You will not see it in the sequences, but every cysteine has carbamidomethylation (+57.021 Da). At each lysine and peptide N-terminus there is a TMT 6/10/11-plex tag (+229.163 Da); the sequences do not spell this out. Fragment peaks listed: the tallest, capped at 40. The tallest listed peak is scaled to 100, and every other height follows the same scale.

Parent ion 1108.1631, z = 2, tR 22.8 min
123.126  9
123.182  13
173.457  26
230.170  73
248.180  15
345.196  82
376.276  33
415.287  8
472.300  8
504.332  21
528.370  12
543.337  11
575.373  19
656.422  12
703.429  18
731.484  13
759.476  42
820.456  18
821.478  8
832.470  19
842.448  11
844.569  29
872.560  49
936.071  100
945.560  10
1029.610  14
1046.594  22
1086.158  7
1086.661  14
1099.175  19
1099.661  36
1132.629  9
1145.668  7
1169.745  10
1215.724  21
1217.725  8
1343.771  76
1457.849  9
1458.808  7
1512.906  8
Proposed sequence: N[+0.9840]GKIPTVTIEQAQK - 0.99
Calculated monoisotopic mass: 2214.3192 Da
Error: -3.4 ppm
Explained intensity: 76%
Bond coverage: 11 of 13
Observed mass: 2214.312 Da
Order not fixed by the main ion series: G2-K3, P5-T6
Fragment annotation:
936.071 y13^2
345.196 b1
1343.771 y10
230.170 intact tag
872.560 b4
759.476 b3
1099.661 parent-17^2
376.276 y1
844.569 a4
1046.594 y7
504.332 y2
1099.175 parent-18^2
832.470 y5
575.373 y3
703.429 y4
731.484 a3
528.370 int. GKI
945.560 y6
1169.745 b7
1512.906 b10
415.287 int. GK
1145.668 y8

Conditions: Sample source (organism): Arabidopsis thaliana. Recorded for this sample: material: seedling. The protease used was trypsin. These are HCD spectra acquired on Q Exactive.